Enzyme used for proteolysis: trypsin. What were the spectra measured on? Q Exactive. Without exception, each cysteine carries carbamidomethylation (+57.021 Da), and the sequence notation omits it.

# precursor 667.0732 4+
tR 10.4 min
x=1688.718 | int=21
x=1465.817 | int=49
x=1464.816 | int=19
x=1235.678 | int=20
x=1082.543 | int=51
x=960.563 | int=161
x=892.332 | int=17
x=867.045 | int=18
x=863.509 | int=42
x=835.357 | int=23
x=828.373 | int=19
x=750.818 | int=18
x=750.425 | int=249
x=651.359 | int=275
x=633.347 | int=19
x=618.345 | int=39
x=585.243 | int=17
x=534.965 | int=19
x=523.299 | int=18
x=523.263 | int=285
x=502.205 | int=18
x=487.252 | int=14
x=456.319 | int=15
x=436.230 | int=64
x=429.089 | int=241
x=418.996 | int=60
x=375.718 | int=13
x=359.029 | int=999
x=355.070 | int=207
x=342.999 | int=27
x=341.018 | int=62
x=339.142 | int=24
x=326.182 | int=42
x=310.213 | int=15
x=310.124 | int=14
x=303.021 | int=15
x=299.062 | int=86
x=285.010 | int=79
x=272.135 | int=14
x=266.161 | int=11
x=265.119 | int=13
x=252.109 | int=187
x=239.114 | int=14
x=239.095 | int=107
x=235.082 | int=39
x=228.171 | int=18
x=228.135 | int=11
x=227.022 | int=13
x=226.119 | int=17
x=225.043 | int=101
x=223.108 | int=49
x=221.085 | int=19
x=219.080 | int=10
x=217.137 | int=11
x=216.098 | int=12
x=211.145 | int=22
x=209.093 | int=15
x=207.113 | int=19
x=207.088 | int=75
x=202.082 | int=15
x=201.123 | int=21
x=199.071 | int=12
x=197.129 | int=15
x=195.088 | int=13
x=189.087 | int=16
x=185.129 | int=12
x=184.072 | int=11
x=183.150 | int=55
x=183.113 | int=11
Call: HNSYTCEATHKTSTSPIVKSFNR [very strong, 99%]
PTMs: only the fixed ones | Calculated mass: 2664.2714 Da | Precursor mass error: -2.9 ppm | Intensity explained: 38% | Residues whose order the peaks leave open: H1-N2, T5-E7, A8-H10, K11-T12, S13-S15, F21-R23
Fragment matches:
- y4, 523.263
- y5, 651.359
- y6, 750.425
- b2, 252.109
- y8, 960.563
- y3, 436.230
- y19²⁺, 1082.543
- y5²⁺, 326.182
- y7, 863.509
- b2-NH3, 235.082
- y11²⁺, 618.345
- b3, 339.142
- y11, 1235.678
- y13, 1464.816
- y5-H2O, 633.347
- b4, 502.205
- b13-NH3²⁺, 750.818
- b5-H2O, 585.243
- b7, 892.332
- int PIV, 310.213
- y2-NH3, 272.135
- y6²⁺, 375.718